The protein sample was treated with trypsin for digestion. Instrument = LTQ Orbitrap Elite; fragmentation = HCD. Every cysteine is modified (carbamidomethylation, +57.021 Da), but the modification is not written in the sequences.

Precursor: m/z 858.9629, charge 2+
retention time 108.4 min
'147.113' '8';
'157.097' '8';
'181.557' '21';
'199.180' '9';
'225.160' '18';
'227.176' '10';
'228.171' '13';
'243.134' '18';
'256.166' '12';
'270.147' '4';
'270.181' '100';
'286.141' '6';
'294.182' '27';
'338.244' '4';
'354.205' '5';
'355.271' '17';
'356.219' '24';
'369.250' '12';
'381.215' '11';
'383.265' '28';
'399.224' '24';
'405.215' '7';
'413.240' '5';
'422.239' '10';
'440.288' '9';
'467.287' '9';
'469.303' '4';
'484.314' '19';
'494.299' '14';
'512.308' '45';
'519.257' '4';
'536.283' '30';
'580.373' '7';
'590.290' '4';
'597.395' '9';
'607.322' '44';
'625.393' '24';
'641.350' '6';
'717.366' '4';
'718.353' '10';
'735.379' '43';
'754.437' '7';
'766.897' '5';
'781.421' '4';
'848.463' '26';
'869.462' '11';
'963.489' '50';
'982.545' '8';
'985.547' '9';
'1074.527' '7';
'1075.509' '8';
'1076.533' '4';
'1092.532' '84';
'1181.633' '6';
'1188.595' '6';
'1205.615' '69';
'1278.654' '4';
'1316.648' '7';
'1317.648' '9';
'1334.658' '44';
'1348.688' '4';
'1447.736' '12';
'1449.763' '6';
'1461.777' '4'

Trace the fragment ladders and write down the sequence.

Precursor (2+) at m/z 858.9629: neutral mass 1715.911 Da.

y-ion series, C-terminus onward, starting at 19.018 (water plus a proton):
y1 147.113: +128.095 = K
y2 294.182: +147.069 = F
y3 422.239: +128.057 = Q
y4 536.283: +114.044 = N
y5 607.322: +71.039 = A
y6 735.379: +128.057 = Q
y7 848.463: +113.084 = L/I
y8 963.489: +115.026 = D
y9 1092.532: +129.043 = E
y10 1205.615: +113.083 = L/I
y11 1334.658: +129.043 = E
y12 1447.736: +113.078 = L/I
From the last y ion to the whole peptide (MH+): 269.18 = a gap that may be L/I + R (this step gives no order)

b ladder, starting at 1.007 for a proton, read from the N-terminus:
b ion 157.097: +156.090 = a gap that may be R, or G + V (this step gives no order)
b ion 270.181: +113.084 = L/I
b ion 383.265: +113.084 = L/I
b ion 512.308: +129.043 = E
b ion 625.393: +113.085 = L/I
b ion 754.437: +129.044 = E
b ion 869.462: +115.025 = D
b ion 982.545: +113.083 = L/I
b ion 1181.633: +199.088 = a gap that may be A + Q (this step gives no order)

Together the steps give [156.090 Da]LLELEDLQANQFK, with each open stretch written as its mass. Mass does not tell L from I, so L stands for either.

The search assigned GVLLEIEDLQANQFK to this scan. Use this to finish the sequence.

GV weighs 156.090, for the gap of 156.090.
Calculated mass 1715.909 Da; observed 1715.911 Da.

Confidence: 0.99
Ions assigned:
147.113  y1+
157.097  b2+
199.180  internal LL-CO
227.176  internal LL
243.134  internal LE
270.181  b3+
294.182  y2+
355.271  a4+
356.219  internal LLE
383.265  b4+
405.215  y3-NH3+
422.239  y3+
469.303  internal LLEI
484.314  a5+
494.299  b5-H2O+
512.308  b5+
519.257  y4-NH3+
536.283  y4+
590.290  y5-NH3+
597.395  a6+
607.322  y5+
625.393  b6+
718.353  y6-NH3+
735.379  y6+
754.437  b7+
848.463  y7+
869.462  b8+
963.489  y8+
982.545  b9+
1074.527  y9-H2O+
1075.509  y9-NH3+
1092.532  y9+
1181.633  b11+
1188.595  y10-NH3+
1205.615  y10+
1278.654  b12-NH3+
1316.648  y11-H2O+
1317.648  y11-H2O+ M+1
1334.658  y11+
1447.736  y12+